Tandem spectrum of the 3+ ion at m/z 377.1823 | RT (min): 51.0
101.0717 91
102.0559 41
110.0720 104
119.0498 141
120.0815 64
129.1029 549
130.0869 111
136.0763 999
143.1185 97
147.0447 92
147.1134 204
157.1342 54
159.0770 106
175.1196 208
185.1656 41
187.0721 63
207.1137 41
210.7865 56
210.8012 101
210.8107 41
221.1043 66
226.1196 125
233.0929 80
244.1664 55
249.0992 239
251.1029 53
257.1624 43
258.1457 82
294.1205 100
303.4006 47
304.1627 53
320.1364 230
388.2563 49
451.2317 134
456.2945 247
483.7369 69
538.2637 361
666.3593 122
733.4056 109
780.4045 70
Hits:
- YDANKSFER: confident, 99%
PTMs: none; Precursor mass error: +4.5 ppm; Cleavages seen: 7 of 8; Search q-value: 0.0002; Source protein: Cyclope, isoform A (cype, Q9VMS1); Protein positions: 59-67; Species: Drosophila melanogaster; Order taken from the database: D2-A3
Matched peaks: imm(E) = 102.0559, imm(F) = 120.0815, imm(Y) = 136.0763, int DA-CO = 159.0770, y_1 = 175.1196, int DA = 187.0721, y_3^2+ = 226.1196, a_2 = 251.1029, y_2 = 304.1627, y_3 = 451.2317, y_8^2+ = 483.7369, y_4 = 538.2637, y_5 = 666.3593, y_6 = 780.4045

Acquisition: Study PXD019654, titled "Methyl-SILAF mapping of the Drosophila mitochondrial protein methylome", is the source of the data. Sample species: Drosophila melanogaster. Cleavage enzyme: trypsin. Fragmented using HCD.